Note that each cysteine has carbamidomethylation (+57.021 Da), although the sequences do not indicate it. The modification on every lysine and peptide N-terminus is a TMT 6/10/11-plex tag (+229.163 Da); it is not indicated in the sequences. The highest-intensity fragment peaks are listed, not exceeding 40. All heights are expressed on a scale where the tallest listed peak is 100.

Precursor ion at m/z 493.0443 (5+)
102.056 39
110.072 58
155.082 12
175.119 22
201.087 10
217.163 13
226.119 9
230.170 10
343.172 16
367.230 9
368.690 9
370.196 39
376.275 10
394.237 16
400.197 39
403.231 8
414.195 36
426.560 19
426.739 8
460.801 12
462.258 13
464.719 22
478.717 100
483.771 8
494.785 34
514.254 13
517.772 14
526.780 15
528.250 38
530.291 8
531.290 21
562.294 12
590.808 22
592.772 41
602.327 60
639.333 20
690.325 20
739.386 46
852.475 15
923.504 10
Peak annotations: {"175.12": "y1", "403.23": "y3", "531.29": "y4", "602.33": "y5", "739.39": "y6", "370.20": "y6^2+", "852.48": "y7", "426.74": "y7^2+", "923.50": "y8", "462.26": "y8^2+", "526.78": "y9^2+", "562.29": "y10^2+", "590.81": "y11^2+", "639.33": "y12^2+", "426.56": "y12^3+", "367.23": "b1", "530.29": "b2", "690.33": "b3", "414.20": "b4^2+", "478.72": "b5^2+", "528.25": "b6^2+", "592.77": "b7^2+", "517.77": "y9-H2O^2+", "155.08": "internal PG", "201.09": "internal AE", "226.12": "internal PGA", "102.06": "E immonium", "110.07": "H immonium", "230.17": "cleaved tag"}
Proposed peptide: HYCHEVEPGAEALHAQVER [99%]
Modified residues: only the fixed ones; Monoisotopic mass: 2460.1807 Da; Error: +1.8 ppm; Matched intensity: 79%; Backbone bonds with an ion: 17 of 18; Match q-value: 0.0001; Source protein: Myb-binding protein 1A (Mybbp1a, O35821); Location: 886-904; Order taken from the database: V17-E18

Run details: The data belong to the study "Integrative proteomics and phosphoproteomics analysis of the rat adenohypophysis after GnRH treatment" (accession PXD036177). Sample source (organism): Rattus norvegicus. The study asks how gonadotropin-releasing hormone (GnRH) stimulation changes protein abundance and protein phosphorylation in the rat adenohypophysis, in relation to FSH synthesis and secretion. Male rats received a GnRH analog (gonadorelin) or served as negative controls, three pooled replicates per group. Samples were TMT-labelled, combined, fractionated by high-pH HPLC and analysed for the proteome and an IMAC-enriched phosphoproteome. Enzyme used for proteolysis: trypsin. The fragmentation method was HCD, and the measurements were made on Q Exactive HF.